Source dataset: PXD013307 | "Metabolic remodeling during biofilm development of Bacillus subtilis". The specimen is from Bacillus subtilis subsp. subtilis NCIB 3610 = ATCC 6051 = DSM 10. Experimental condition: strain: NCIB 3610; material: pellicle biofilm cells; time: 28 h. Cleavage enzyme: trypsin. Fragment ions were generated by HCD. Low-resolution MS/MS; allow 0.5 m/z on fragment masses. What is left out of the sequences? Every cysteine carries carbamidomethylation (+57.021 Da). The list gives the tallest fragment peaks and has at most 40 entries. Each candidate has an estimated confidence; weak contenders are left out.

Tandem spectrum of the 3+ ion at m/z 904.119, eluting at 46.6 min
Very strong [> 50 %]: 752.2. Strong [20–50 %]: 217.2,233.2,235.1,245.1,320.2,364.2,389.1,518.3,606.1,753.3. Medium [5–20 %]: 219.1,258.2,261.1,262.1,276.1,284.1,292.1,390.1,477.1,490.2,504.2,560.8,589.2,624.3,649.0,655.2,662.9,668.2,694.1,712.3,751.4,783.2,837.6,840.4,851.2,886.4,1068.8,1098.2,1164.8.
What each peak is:
276.1	y2 +EK
389.1	y3 +I
518.3	y4 +E
655.2	y5 +H
752.2	y6 +P
851.2	y7 +V
1068.8	y18^2
320.2	b3 +TAF
712.3	b7
504.2	b10^2 +TGH
560.8	b11^2 +L
589.2	b12^2 +G
662.9	b13^2 +F
837.6	b16^2 +YAD
292.1	a3
753.3	y6+i
Hits: {"TAFVGVHTGHLGFYADWVPHEIEK": 0.99}
Monoisotopic mass: 2709.3340 Da; Share of listed intensity explained: 48%; Backbone bonds with an ion: 14 of 23; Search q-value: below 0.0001; Protein match: NAD kinase 1 (ppnKA, O31612); Location: 62-85